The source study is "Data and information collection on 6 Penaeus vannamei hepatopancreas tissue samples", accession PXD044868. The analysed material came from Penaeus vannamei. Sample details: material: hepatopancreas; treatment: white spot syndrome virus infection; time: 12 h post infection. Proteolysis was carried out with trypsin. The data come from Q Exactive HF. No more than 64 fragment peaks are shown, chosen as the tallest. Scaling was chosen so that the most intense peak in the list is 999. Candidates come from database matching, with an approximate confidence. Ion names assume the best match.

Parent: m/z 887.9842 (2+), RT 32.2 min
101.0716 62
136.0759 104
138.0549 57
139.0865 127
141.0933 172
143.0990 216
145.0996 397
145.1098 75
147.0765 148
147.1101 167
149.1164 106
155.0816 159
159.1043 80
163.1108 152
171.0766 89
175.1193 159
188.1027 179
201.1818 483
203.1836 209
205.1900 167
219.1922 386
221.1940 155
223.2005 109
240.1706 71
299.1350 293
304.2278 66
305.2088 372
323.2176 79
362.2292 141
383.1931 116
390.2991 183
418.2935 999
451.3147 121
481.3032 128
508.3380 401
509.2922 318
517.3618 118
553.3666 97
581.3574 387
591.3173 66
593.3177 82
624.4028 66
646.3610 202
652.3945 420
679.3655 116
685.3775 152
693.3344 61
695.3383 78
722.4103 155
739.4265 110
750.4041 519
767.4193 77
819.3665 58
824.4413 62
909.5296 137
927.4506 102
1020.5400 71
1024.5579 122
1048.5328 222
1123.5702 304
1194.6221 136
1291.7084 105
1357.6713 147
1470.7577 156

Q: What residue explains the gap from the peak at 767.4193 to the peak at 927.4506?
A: The two peaks differ by 160.0313; this matches cysteine (C) with carbamidomethylation, residue mass 160.0306.

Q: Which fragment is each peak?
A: 451.31 -> y1 +K[iTRAQ8plex] | 508.34 -> y2 +G | 767.42 -> y5 +GSD | 927.45 -> y6 +C[Carbamidomethyl] | 1123.57 -> y8 +PV | 1357.67 -> y10 +YA | 418.29 -> b1 +[iTRAQ8plex]-I | 581.36 -> b2 +Y | 652.39 -> b3 +A | 390.30 -> a1 | 553.37 -> a2 | 624.40 -> a3 | 136.08 -> immonium Y

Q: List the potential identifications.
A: [iTRAQ8plex]-IYAPVC[Carbamidomethyl]GSDGK[iTRAQ8plex], firm, 99%

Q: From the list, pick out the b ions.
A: b1, b2 and b3.

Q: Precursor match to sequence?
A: With a calculated m/z of 887.9845, the error comes to -0.4 ppm.

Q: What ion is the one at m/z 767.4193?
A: The signal at m/z 767.4193 is annotated y5: the last 5 residues (GSDGK), charge 1+.